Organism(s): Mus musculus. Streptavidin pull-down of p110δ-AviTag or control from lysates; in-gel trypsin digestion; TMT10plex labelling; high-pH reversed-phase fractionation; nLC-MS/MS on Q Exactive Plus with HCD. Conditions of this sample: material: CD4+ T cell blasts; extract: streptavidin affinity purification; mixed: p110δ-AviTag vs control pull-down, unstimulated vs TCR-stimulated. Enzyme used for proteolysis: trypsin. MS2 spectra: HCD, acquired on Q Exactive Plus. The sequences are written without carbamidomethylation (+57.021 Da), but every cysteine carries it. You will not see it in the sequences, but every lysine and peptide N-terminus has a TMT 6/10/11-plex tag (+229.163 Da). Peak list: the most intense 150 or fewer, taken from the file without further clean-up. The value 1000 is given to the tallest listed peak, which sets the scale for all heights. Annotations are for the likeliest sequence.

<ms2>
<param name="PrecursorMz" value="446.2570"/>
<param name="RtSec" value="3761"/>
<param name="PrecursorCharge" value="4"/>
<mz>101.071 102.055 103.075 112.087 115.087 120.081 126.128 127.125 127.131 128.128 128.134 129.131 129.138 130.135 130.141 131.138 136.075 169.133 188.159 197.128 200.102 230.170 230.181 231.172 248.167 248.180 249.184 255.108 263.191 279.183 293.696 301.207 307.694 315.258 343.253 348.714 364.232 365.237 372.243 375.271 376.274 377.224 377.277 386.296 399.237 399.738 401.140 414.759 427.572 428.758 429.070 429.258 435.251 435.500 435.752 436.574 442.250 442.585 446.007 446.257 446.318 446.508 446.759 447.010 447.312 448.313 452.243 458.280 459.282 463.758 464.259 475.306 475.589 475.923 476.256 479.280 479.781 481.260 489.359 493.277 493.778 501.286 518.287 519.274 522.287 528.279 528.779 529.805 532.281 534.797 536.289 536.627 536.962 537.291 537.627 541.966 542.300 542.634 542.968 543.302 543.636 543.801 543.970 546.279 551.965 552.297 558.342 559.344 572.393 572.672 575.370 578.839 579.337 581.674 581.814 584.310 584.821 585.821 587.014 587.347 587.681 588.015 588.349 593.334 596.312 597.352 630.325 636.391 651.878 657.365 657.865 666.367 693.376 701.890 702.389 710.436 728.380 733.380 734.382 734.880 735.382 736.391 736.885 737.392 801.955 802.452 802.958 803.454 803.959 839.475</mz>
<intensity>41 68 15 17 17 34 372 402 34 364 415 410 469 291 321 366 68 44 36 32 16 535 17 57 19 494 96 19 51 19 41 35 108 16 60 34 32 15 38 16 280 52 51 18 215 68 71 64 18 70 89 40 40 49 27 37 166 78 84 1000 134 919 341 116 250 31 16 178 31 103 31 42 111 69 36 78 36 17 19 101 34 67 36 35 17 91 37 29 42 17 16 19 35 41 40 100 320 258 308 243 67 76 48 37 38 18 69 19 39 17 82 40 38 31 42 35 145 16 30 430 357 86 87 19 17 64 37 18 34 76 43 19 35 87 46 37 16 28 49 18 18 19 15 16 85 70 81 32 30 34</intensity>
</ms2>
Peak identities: nothing assigned
Potential peptides: unknown
Precursor neutral mass: 1780.999 Da